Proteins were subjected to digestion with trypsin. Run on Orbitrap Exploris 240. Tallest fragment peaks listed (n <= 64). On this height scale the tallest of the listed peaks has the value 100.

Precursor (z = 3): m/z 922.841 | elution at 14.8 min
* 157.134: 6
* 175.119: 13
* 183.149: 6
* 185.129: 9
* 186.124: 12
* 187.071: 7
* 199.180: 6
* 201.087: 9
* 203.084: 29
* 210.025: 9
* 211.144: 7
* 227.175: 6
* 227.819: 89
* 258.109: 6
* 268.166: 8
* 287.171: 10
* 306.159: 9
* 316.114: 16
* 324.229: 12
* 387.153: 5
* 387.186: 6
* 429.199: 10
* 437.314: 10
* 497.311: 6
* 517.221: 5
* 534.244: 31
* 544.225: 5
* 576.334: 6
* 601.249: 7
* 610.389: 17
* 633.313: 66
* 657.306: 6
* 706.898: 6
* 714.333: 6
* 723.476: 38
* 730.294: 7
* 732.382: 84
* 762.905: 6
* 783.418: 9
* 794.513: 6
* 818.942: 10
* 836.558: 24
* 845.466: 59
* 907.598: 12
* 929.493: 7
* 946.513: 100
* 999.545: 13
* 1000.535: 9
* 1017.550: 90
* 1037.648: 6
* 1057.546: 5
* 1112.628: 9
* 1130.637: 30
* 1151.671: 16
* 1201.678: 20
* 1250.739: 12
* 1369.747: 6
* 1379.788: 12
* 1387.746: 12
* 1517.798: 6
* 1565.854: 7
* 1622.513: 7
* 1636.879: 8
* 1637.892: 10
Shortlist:
  TGKPLLIIAEDVEGEALATLVVNNMR, probability 99%
PTMs: none
Calculated monoisotopic mass: 2765.4997 Da
Cleavages seen: 19 of 25
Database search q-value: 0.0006
Residues the ladder does not order: T1-K3, P4-L5, E10-D11, G14-E15
Peak identities: y1 = 175.12, y2 = 306.16, y4 = 534.24, y5 = 633.31, y6 = 732.38, y7 = 845.47, y8 = 946.51, y9 = 1017.55, y10 = 1130.64, y11 = 1201.68, y13 = 1387.75, b3 = 287.17, b5 = 497.31, b6 = 610.39, b7 = 723.48, b8 = 836.56, b9 = 907.60, b11 = 1151.67, b11^2 = 576.33, b12 = 1250.74, b13 = 1379.79, b15 = 1565.85, b15^2 = 783.42, b16 = 1636.88, b16^2 = 818.94, y4-NH3 = 517.22, y8-NH3 = 929.49, y9-H2O = 999.55, y9-NH3 = 1000.54, y10-H2O = 1112.63, IA-CO internal = 157.13, PL-CO internal = 183.15, IA internal = 185.13, GK internal = 186.12, EG internal = 187.07, LL-CO internal = 199.18, AE internal = 201.09, PL internal = 211.14, LL internal = 227.18, GEA internal = 258.11, AED internal = 316.11, PLL internal = 324.23, EGEA internal = 387.15, IAED internal = 429.20, PLLI internal = 437.31, b16 isotope = 1637.89